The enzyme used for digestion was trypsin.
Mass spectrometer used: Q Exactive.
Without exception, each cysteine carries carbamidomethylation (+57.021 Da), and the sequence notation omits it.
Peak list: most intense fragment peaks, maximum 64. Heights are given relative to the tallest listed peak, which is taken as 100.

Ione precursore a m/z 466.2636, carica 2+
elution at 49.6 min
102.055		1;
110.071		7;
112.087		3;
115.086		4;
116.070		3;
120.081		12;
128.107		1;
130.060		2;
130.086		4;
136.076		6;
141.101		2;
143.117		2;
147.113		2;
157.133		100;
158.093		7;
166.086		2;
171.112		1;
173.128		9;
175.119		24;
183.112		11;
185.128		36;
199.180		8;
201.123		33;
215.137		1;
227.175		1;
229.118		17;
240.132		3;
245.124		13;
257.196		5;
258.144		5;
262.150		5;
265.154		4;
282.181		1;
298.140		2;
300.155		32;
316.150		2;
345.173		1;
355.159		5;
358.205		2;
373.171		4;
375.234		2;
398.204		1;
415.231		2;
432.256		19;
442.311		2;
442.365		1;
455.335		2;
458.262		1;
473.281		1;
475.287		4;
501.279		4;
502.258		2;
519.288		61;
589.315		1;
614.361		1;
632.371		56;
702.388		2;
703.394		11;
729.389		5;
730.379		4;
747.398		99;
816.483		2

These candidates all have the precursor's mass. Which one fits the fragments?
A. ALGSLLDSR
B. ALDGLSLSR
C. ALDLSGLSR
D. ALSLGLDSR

It is C, ALDLSGLSR.

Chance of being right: 99%
Annotation:
* 112.087 = immonium R-NH3
* 143.117 = GL-CO internal
* 157.133 = a2
* 158.093 = y1-NH3
* 171.112 = GL internal
* 173.128 = LS-CO internal
* 175.119 = y1
* 183.112 = LS-H2O internal
* 185.128 = b2
* 201.123 = LS internal
* 229.118 = LD internal
* 240.132 = LSG-H2O internal
* 245.124 = y2-NH3
* 258.144 = LSG internal
* 262.150 = y2
* 298.140 = DLS-H2O internal
* 300.155 = b3
* 316.150 = DLS internal
* 358.205 = y3-NH3
* 373.171 = DLSG internal
* 375.234 = y3
* 415.231 = y4-NH3
* 432.256 = y4
* 501.279 = y5-H2O
* 502.258 = y5-NH3
* 519.288 = y5
* 614.361 = y6-H2O
* 632.371 = y6
* 729.389 = y7-H2O
* 730.379 = y7-NH3
* 747.398 = y7